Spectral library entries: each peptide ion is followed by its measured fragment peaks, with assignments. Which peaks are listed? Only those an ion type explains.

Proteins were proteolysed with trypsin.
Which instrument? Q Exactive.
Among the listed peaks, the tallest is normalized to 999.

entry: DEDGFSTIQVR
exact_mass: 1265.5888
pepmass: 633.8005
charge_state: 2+
moz: [175.119, 217.081, 245.076, 274.187, 302.097, 336.154, 360.102, 402.246, 417.123, 515.328, 616.378, 685.397, 703.408, 850.476, 907.499, 1004.519, 1022.525]
intensity: [973, 605, 389, 154, 408, 110, 53, 164, 52, 150, 245, 36, 999, 205, 420, 43, 451]
ion: ["y1", "a2", "b2", "y2", "int EDG", "int FST", "b3", "y3", "b4", "y4", "y5", "y6-H2O", "y6", "y7", "y8", "y9-H2O", "y9"]
Certainty: secure, 99%

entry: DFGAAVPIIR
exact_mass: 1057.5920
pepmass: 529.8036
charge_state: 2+
moz: [143.118, 171.113, 175.119, 197.129, 211.144, 235.107, 263.102, 271.176, 288.202, 320.124, 324.227, 391.160, 401.283, 462.198, 481.313, 498.339, 597.408, 668.445, 739.483, 796.502]
intensity: [225, 139, 719, 157, 127, 933, 258, 101, 177, 348, 67, 120, 28, 42, 169, 573, 205, 531, 161, 999]
ion: ["int AV-CO", "int AV", "y1", "int VP", "int PI", "a2", "b2", "y2-NH3", "y2", "b3", "int PII", "b4", "y3", "b5", "y4-NH3", "y4", "y5", "y6", "y7", "y8"]
Certainty: secure, 99%

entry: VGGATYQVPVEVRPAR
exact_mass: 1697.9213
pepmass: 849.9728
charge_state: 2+
moz: [136.076, 173.092, 175.119, 246.157, 343.209, 368.193, 393.177, 462.274, 511.810, 521.271, 531.257, 549.266, 581.348, 598.377, 657.372, 659.317, 677.325, 727.425, 758.377, 776.394, 800.436, 840.966, 841.463, 906.514, 923.539, 1005.589, 1022.613, 1133.642, 1150.670, 1356.725]
intensity: [455, 100, 999, 101, 347, 218, 67, 90, 62, 62, 185, 82, 69, 443, 69, 202, 266, 86, 63, 262, 91, 352, 419, 893, 910, 177, 272, 243, 80, 209]
ion: ["imm(Y)", "int AT", "y1", "y2", "y3", "b5-H2O", "int TYQ", "y8 2+", "y9 2+", "a6", "b6-H2O", "b6", "y5-NH3", "y5", "y11 2+", "b7-H2O", "b7", "y6", "b8-H2O", "b8", "y15 2+", "prec-H2O 2+", "prec-NH3 2+", "y8-NH3", "y8", "y9-NH3", "y9", "y10-NH3", "y10", "b13"]
Certainty: secure, 99%

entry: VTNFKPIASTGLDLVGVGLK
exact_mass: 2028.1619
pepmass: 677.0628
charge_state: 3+
moz: [147.113, 173.129, 201.124, 313.187, 317.218, 343.234, 416.287, 462.235, 473.309, 572.378, 685.463, 800.488, 871.505, 913.574, 970.594, 1071.642, 1116.605, 1439.849]
intensity: [539, 805, 999, 246, 297, 127, 118, 118, 797, 662, 265, 945, 101, 245, 426, 93, 120, 102]
ion: ["y1", "a2", "b2", "int VGVG", "y3", "y7 2+", "y4", "b4", "y5", "y6", "y7", "y8", "b8", "y9", "y10", "y11", "b11", "y15"]
Certainty: secure, 99%